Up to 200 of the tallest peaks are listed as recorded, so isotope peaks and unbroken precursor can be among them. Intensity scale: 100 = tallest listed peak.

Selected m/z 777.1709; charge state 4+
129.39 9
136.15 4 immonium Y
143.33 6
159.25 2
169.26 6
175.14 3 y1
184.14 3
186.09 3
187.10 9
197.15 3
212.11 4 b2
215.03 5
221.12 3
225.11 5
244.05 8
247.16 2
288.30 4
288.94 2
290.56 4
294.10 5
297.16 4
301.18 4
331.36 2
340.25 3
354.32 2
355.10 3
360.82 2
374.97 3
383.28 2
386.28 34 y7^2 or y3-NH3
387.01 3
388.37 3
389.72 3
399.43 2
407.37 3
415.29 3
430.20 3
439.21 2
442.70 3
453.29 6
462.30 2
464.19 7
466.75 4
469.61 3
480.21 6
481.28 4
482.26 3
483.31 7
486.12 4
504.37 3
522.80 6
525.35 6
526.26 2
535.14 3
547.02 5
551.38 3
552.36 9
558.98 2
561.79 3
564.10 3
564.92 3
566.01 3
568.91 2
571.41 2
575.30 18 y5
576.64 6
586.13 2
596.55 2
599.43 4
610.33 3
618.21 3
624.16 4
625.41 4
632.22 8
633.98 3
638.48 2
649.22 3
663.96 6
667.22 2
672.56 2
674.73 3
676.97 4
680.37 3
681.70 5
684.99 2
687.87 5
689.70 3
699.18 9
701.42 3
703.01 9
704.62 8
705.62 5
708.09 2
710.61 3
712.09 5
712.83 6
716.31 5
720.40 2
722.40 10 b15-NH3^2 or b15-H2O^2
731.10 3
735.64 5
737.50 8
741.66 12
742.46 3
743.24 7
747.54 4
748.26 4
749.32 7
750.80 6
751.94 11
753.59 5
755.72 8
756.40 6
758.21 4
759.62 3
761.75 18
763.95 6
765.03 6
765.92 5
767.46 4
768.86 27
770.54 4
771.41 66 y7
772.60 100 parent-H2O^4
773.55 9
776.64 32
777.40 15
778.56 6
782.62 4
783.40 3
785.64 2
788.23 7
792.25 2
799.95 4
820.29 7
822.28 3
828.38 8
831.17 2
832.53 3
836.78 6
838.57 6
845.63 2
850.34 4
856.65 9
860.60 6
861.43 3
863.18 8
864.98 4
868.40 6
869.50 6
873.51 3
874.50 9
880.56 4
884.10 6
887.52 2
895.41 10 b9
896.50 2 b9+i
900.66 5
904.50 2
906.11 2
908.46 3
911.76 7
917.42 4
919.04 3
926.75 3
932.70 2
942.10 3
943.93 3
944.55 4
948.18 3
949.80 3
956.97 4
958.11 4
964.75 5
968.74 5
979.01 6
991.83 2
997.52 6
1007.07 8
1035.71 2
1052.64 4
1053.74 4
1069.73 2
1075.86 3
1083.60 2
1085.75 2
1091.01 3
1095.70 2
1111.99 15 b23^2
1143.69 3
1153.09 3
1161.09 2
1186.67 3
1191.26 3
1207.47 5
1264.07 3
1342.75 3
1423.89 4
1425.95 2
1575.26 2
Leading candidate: NPVDVAADLKAPVLGLYGGADQGIPVATIDR, 0.90
Error: +1.2 ppm; Explained intensity: 24%; Backbone bonds with an ion: 6 of 30; From protein: Putative carboxymethylenebutenolidase (Dienelactone hydrolase) (Tat pathway signal) (TK0001_4172, A0A2N9ATV4); Position in protein: 207-237; Order taken from the database: N1-P2, V3-L9, K10-G23, P25-V26, A27-D30

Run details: Sample organism: Methylorubrum extorquens PA1. The sample: strain: PA1; material: bacterial cells; setting: in planta (Arabidopsis thaliana phyllosphere). Protein digestion was performed with trypsin. Instrument = Orbitrap Fusion; fragmentation = HCD. The fragment scans are low resolution (about ±0.5 m/z).